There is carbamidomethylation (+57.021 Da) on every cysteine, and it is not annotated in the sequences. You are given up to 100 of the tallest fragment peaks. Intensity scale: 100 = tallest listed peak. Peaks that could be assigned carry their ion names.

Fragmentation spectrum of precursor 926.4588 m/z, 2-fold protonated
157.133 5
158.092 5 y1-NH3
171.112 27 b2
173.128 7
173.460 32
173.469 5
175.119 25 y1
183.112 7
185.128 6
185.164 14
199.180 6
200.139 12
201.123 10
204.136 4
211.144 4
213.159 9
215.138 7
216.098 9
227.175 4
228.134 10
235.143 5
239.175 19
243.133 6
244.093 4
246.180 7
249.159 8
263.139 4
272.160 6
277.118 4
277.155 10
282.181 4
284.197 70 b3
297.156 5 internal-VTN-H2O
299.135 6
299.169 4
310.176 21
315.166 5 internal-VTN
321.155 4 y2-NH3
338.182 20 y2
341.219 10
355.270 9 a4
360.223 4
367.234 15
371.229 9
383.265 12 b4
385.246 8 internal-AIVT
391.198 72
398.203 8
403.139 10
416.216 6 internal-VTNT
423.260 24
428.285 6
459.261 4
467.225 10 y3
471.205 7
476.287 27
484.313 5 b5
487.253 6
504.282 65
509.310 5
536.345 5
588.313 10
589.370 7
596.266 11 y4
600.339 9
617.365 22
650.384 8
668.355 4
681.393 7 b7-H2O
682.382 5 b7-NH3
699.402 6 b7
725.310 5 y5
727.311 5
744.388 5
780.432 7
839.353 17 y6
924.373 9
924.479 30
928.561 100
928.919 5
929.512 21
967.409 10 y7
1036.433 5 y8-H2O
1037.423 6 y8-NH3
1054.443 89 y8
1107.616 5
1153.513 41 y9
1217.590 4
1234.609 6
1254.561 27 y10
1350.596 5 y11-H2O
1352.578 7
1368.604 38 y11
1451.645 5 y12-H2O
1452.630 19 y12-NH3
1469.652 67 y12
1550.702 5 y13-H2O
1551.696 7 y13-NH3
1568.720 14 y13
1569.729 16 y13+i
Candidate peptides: {"VAIVTNTVSQNEEEYR": "confident"}
PTMs: none | Monoisotopic mass: 1850.9010 Da | Cleavages seen: 14 of 15 | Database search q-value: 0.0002

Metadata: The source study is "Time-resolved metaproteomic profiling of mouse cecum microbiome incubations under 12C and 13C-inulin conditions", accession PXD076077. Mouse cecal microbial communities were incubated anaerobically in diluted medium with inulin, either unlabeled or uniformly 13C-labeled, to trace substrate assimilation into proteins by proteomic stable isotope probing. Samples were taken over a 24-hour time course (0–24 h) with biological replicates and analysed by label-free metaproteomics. Proteins were cut into peptides with trypsin. Run on Orbitrap Fusion, fragmented with HCD.